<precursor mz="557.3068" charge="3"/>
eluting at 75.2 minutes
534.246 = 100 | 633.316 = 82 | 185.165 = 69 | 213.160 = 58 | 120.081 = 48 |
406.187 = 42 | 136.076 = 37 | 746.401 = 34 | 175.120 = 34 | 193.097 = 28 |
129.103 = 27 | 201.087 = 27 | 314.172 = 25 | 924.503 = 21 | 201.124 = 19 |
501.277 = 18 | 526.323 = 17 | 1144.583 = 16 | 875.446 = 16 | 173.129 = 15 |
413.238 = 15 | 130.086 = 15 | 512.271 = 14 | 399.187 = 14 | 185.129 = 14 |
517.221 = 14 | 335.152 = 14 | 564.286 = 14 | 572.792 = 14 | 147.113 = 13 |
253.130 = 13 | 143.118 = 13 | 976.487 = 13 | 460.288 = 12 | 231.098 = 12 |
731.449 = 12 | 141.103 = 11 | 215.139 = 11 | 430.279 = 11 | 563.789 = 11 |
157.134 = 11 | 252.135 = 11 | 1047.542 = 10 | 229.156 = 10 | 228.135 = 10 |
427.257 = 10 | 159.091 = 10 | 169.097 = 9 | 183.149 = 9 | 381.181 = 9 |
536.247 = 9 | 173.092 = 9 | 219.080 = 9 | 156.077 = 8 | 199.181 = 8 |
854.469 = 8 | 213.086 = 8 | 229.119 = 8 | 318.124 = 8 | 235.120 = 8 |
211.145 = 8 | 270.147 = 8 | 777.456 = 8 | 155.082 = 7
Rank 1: VLAELPATELVQAC[Carbamidomethyl]R
Conf.: almost certain, 99%
Not ruled out: -
Modified residues: carbamidomethylation on C14
Calculated monoisotopic mass: 1668.8869 Da
Mass error: +7.0 ppm
Intensity explained: 69%
Bond coverage: 12 of 14
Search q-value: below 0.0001
Source protein: F-box only protein 2 (Fbxo2, Q80UW2)
Location: 62-76
Organism: Mus musculus
Annotation: 141.103 int. PA-CO, 155.082 int. AT-H2O, 157.134 int. LA-CO, 169.097 int. PA, 173.092 int. AT, 175.120 y1, 183.149 int. LP-CO, 185.129 int. LA, 185.165 a2, 201.087 int. AE, 211.145 int. LP, 213.086 int. TE-H2O, 213.160 b2, 228.135 int. VQ, 231.098 int. TE, 252.135 int. PAT-H2O, 270.147 int. PAT, 314.172 int. LAE, 318.124 y2-NH3, 335.152 y2, 399.187 int. PATE, 406.187 y3, 413.238 b4, 427.257 int. LAEL, 512.271 int. PATEL, 517.221 y4-NH3, 526.323 b5, 534.246 y4, 563.789 y10-H2O^2, 564.286 y10-NH3^2, 572.792 y10^2, 633.316 y5, 746.401 y6, 777.456 b8-H2O, 875.446 y7, 924.503 b9, 976.487 y8, 1047.542 y9, 1144.583 y10

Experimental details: The sample was taken from Mus musculus. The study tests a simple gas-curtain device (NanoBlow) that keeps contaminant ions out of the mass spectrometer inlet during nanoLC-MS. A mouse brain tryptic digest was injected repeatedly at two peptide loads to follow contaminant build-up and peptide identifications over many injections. Peptides were produced with trypsin as the protease. Measured on Q Exactive (HCD).